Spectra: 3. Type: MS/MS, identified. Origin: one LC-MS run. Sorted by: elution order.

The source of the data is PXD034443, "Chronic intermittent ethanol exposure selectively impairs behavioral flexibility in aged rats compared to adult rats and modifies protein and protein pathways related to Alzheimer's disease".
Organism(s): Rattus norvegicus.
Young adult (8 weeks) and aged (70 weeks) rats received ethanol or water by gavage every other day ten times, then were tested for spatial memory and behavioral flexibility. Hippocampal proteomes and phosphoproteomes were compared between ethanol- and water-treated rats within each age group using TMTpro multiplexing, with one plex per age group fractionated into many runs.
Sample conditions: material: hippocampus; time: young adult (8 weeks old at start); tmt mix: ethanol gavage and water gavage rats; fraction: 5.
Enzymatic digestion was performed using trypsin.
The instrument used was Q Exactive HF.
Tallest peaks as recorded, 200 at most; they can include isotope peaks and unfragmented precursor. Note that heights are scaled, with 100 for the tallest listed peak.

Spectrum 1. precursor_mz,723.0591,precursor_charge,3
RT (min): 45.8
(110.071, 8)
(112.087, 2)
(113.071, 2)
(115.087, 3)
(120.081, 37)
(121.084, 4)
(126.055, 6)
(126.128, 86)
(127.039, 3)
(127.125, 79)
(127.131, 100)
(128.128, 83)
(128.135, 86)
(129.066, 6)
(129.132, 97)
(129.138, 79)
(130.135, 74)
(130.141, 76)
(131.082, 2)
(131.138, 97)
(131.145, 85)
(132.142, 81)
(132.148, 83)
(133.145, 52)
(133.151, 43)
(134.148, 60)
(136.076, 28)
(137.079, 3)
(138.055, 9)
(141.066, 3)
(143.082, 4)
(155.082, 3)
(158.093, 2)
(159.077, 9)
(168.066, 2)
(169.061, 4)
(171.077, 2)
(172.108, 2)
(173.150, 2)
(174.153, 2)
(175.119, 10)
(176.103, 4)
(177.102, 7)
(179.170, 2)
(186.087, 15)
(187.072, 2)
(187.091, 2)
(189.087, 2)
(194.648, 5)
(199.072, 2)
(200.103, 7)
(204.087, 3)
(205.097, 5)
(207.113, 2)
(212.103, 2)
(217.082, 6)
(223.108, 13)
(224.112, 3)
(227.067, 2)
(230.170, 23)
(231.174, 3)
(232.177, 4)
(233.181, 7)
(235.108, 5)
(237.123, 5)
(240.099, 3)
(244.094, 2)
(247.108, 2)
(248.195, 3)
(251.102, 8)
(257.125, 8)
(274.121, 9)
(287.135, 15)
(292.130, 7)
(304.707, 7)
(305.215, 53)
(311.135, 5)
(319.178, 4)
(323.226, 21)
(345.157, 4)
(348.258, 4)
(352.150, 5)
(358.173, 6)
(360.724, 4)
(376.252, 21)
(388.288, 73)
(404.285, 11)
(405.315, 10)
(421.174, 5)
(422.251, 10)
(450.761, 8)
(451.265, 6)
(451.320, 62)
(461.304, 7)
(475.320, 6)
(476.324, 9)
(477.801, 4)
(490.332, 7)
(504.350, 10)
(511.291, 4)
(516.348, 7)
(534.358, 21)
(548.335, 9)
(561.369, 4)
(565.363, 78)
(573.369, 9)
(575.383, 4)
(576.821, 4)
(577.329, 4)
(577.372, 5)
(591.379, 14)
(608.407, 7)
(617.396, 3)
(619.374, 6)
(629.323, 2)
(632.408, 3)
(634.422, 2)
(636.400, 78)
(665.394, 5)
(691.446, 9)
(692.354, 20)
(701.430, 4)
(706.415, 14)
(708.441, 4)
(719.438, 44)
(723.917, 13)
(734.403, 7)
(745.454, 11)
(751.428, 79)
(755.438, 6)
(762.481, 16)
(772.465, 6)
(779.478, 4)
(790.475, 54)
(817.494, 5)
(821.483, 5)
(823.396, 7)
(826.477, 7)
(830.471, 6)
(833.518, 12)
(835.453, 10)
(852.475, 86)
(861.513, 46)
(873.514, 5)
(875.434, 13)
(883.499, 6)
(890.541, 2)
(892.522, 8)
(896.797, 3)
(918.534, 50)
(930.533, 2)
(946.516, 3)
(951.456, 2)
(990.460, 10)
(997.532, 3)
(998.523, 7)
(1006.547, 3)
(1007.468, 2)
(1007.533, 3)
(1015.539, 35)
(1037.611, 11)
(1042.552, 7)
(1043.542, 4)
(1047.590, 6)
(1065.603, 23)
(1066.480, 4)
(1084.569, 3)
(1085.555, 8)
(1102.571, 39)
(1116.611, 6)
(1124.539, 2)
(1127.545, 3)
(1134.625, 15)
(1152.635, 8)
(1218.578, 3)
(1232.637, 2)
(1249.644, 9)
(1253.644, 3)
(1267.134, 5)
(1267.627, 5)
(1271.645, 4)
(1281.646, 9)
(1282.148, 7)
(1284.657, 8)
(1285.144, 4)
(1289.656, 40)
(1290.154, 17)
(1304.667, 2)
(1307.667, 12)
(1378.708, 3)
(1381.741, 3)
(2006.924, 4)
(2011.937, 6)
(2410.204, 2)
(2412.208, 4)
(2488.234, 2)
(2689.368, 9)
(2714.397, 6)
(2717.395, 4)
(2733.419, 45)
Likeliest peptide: K(tmtpro)TGQAAGFSYTDANK(tmtpro)
Assignment confidence: high
Close rivals: (tmtpro)-KTGQAAGFSYTDANK(tmtpro) [very low]
These differ only in where the modification sits.
Marked peaks (top candidate):
115.087,internal-AA-CO
120.081,Imm-F
121.084,Imm-F 13C
126.128,reporter ion
127.125,reporter ion
127.131,reporter ion
128.128,reporter ion
128.135,reporter ion
129.066,internal-AG
129.132,reporter ion
129.138,reporter ion
130.135,reporter ion
130.141,reporter ion
131.082,internal-TG-CO
131.138,reporter ion
131.145,reporter ion
132.142,reporter ion
132.148,reporter ion
133.145,reporter ion
133.151,reporter ion
134.148,reporter ion
136.076,Imm-Y
137.079,Imm-Y 13C
141.066,internal-TG-H2O
143.082,internal-AA
158.093,internal-GQ-CO
159.077,internal-TG
172.108,internal-QA-CO
177.102,internal-GF-CO
186.087,internal-GQ
187.072,internal-DA
187.091,internal-GQ 13C
189.087,internal-TD-CO
199.072,internal-TD-H2O
200.103,internal-QA
205.097,internal-GF
207.113,internal-FS-CO
217.082,internal-TD
223.108,internal-SY-CO
224.112,internal-SY-CO 13C
235.108,internal-FS
251.102,internal-SY
257.125,internal-GQA
274.121,internal-GFS-H2O
287.135,internal-TGQ
292.130,internal-GFS
305.215,intact tag
352.150,internal-SYT
358.173,internal-TGQA
405.315,a1+
422.251,b6-H2O++
450.761,b7-H2O++
451.265,b7-H2O++ 13C
451.320,y1+
516.348,b2-H2O+
534.358,b2+
548.335,y2-NH3+
565.363,y2+
573.369,b3-H2O+
576.821,b9++
591.379,b3+
619.374,y3-NH3+
636.400,y3+
691.446,a4+
701.430,b4-H2O+
719.438,b4+
734.403,y4-NH3+
751.428,y4+
762.481,a5+
772.465,b5-H2O+
790.475,b5+
833.518,a6+
835.453,y5-NH3+
852.475,y5+
861.513,b6+
890.541,a7+
918.534,b7+
997.532,y6-H2O+
1015.539,y6+
1037.611,a8+
1047.590,b8-H2O+
1065.603,b8+
1084.569,y7-H2O+
1085.555,y7-NH3+
1102.571,y7+
1134.625,b9-H2O+
1152.635,b9+
1249.644,y8+

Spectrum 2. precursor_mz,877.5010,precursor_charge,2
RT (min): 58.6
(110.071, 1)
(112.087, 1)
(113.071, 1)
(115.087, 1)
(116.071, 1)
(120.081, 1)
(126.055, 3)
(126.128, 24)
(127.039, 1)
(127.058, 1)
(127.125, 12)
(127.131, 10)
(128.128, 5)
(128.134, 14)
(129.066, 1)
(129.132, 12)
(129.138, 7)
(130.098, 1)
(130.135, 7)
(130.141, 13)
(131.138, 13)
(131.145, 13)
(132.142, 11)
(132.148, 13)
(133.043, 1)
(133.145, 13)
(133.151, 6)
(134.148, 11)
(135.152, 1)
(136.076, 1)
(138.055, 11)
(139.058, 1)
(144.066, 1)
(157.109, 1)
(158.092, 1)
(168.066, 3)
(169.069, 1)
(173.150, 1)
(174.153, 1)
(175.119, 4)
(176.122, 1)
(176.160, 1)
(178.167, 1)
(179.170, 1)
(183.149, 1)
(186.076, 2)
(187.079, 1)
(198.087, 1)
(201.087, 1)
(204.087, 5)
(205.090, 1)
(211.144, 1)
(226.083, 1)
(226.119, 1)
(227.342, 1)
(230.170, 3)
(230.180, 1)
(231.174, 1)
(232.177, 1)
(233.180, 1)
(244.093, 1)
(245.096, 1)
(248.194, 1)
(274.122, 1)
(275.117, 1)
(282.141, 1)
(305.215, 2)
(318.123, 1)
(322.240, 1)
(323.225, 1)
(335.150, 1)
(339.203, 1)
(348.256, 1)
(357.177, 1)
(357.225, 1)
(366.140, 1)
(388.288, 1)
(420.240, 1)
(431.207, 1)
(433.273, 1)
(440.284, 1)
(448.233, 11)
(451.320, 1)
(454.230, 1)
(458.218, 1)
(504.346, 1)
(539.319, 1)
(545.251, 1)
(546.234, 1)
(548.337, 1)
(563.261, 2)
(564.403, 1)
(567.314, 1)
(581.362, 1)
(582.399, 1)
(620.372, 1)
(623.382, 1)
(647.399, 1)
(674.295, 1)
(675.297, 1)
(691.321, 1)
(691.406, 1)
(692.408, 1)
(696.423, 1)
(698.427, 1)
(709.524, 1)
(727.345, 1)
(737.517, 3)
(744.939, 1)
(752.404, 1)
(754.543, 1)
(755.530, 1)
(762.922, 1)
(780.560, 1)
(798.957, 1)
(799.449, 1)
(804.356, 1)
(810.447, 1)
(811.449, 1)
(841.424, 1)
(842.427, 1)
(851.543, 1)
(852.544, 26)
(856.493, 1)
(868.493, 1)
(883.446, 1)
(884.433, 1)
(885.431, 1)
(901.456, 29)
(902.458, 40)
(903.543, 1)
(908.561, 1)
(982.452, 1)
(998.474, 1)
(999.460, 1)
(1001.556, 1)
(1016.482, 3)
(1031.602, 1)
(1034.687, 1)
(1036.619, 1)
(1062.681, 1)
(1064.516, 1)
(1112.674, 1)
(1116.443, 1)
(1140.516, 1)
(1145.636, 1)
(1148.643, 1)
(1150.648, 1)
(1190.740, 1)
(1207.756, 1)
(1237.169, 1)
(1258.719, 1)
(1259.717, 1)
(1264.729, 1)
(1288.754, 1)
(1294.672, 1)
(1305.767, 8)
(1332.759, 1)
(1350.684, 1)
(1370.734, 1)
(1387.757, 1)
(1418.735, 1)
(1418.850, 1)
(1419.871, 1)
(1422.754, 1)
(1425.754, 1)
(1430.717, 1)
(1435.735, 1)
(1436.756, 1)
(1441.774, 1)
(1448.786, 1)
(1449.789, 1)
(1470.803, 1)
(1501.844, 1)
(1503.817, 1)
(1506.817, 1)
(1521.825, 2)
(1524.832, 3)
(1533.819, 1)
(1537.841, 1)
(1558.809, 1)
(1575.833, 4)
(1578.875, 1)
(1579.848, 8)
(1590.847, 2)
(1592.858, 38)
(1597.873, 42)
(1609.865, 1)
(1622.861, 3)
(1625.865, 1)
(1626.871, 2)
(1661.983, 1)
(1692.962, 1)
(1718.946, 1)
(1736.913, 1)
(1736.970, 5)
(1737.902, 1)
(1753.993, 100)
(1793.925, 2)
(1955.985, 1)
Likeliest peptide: (tmtpro)-K(tmtpro)DPLQDIC(cam)R isolated at M+1
Assignment confidence: very high
Marked peaks:
112.087,Imm-R-NH3
126.128,reporter ion
127.125,reporter ion
127.131,reporter ion
128.128,reporter ion
128.134,reporter ion
129.132,reporter ion
129.138,reporter ion
130.135,reporter ion
130.141,reporter ion
131.138,reporter ion
131.145,reporter ion
132.142,reporter ion
132.148,reporter ion
133.043,Imm-C(cam)
133.145,reporter ion
133.151,reporter ion
134.148,reporter ion
135.152,reporter ion
157.109,y1-H2O+
158.092,y1-NH3+
175.119,y1+
176.122,y1+ 13C
305.215,intact tag
318.123,y2-NH3+
335.150,y2+
339.203,internal-PLQ
357.177,internal-LQD
431.207,y3-NH3+
448.233,y3+
454.230,internal-DPLQ
545.251,y4-H2O+
546.234,y4-NH3+
563.261,y4+
567.314,internal-PLQDI
674.295,y5-NH3+
675.297,y5-NH3+ 13C
691.321,y5+
709.524,a1+
727.345,internal-PLQDIC(cam)
737.517,b1+
852.544,b2+
868.493,prec-NH3++
883.446,y7-H2O+
884.433,y7-NH3+
885.431,y7-NH3+ 13C
901.456,y7+
902.458,y7+ 13C
998.474,y8-H2O+
999.460,y8-NH3+
1016.482,y8+
1034.687,a4+
1062.681,b4+
1190.740,b5+
1305.767,b6+
1418.850,b7+
1578.875,b8+

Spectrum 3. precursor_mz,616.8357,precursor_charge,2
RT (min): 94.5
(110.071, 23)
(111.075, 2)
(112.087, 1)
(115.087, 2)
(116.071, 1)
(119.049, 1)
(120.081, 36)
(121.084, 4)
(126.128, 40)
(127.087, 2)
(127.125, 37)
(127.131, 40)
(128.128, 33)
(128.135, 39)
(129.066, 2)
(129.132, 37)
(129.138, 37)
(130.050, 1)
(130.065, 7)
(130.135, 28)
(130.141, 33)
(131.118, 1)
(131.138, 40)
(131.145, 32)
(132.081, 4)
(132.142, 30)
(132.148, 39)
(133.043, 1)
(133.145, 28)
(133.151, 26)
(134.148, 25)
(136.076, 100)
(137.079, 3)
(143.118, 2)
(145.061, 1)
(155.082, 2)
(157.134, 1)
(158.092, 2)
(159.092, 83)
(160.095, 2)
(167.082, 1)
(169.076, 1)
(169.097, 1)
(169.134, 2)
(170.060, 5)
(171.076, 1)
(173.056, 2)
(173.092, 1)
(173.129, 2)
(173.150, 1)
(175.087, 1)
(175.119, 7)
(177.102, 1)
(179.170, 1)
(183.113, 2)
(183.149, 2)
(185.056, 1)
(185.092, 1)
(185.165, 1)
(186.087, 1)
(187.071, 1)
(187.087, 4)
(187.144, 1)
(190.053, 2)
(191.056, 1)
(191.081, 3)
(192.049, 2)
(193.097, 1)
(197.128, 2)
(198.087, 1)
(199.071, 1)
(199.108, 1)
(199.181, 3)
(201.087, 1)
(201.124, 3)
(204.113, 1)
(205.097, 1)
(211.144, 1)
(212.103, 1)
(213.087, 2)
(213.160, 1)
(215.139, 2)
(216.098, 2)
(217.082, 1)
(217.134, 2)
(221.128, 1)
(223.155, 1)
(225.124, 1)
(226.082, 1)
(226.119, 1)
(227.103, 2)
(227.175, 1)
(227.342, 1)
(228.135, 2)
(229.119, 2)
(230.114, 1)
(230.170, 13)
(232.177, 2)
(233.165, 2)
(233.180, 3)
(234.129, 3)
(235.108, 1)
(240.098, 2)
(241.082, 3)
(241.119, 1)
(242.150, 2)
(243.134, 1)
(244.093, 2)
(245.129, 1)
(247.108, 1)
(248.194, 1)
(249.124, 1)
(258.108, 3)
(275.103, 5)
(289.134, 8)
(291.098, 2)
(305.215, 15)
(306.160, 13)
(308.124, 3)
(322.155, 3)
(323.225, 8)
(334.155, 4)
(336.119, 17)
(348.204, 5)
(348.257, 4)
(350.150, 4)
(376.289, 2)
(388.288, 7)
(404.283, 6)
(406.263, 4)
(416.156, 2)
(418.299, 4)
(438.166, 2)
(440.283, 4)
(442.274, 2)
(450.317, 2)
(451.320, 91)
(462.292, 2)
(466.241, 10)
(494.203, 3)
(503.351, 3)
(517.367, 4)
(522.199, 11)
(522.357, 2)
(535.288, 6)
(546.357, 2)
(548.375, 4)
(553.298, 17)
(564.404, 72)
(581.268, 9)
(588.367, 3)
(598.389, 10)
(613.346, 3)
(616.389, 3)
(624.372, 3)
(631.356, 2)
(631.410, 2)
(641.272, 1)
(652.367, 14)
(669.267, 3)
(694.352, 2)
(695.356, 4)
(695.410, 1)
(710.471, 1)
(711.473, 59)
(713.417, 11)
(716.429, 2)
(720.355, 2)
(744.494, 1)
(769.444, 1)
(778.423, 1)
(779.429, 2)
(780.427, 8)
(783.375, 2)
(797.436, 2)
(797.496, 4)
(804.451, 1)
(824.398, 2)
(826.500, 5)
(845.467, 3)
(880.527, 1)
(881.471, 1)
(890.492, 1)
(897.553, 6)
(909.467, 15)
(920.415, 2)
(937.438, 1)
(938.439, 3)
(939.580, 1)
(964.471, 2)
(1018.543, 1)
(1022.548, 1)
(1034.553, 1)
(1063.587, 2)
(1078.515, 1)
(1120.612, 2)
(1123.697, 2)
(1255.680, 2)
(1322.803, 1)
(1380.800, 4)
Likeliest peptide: DGYWFLK(tmtpro)
Assignment confidence: high
Marked peaks:
120.081,Imm-F
121.084,Imm-F 13C
126.128,reporter ion
127.125,reporter ion
127.131,reporter ion
128.128,reporter ion
128.135,reporter ion
129.132,reporter ion
129.138,reporter ion
130.135,reporter ion
130.141,reporter ion
131.138,reporter ion
131.145,reporter ion
132.142,reporter ion
132.148,reporter ion
133.145,reporter ion
133.151,reporter ion
134.148,reporter ion
136.076,Imm-Y
137.079,Imm-Y 13C
145.061,a2+
159.092,Imm-W
160.095,Imm-W 13C
173.056,b2+
305.215,intact tag
306.160,internal-WF-CO
308.124,a3+
322.155,internal-YW-CO
334.155,internal-WF
336.119,b3+
350.150,internal-YW
451.320,y1+
494.203,a4+
522.199,b4+
564.404,y2+
641.272,a5+
669.267,b5+
711.473,y3+
880.527,y4-NH3+
897.553,y4+